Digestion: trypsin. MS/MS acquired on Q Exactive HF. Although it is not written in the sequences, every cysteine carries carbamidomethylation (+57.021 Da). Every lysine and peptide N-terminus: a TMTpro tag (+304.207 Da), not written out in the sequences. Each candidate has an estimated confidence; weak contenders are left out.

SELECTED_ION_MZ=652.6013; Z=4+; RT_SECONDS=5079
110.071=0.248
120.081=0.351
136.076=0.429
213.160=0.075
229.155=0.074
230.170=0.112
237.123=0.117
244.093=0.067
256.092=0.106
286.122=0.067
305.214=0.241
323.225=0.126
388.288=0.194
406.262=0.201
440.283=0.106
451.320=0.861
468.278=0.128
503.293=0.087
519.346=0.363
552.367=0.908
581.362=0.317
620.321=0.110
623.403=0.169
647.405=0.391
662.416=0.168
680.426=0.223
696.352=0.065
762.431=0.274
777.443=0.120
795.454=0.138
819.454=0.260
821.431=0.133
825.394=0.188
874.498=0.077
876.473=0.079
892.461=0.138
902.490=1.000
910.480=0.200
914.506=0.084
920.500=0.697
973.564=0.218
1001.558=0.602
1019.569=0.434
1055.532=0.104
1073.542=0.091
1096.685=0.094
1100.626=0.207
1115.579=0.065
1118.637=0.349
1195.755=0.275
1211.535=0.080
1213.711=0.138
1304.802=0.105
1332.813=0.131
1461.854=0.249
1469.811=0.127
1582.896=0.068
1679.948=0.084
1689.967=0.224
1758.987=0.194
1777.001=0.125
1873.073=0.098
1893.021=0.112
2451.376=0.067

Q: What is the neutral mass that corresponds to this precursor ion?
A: It is 2606.376 Da, since (m/z − 1.00728) × 4 gives that value.

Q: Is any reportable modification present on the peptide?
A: The answer is no.

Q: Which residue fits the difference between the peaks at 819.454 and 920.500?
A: The distance between the peaks is 101.046, which fits the residue mass of threonine (T), 101.048.

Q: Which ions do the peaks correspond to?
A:
- y1 +K, 451.320
- y2 +T, 552.367
- y3 +A, 623.403
- y4 +G, 680.426
- y5 +D, 795.454
- y6 +D, 910.480
- y7 +Y, 1073.542
- b1 +T, 406.262
- b2 +I, 519.346
- b3 +Q, 647.405
- b4 +D, 762.431
- b5 +G, 819.454
- b6 +T, 920.500
- b7 +V, 1019.569
- b8 +V, 1118.637
- y4-H2O, 662.416
- y5-H2O, 777.443
- y6-H2O, 892.461
- y7-H2O, 1055.532
- b6-H2O, 902.490
- b7-H2O, 1001.558
- b8-H2O, 1100.626
- b9-H2O, 1213.711
- internal-VL, 213.160
- internal-QD, 244.093
- Y immonium, 136.076
- cleaved tag, 305.214

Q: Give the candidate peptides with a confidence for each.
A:
- TIQDGTVVLMATYDDGATK, 99%

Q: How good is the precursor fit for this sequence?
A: Calc. m/z 652.6012, error +0.1 ppm.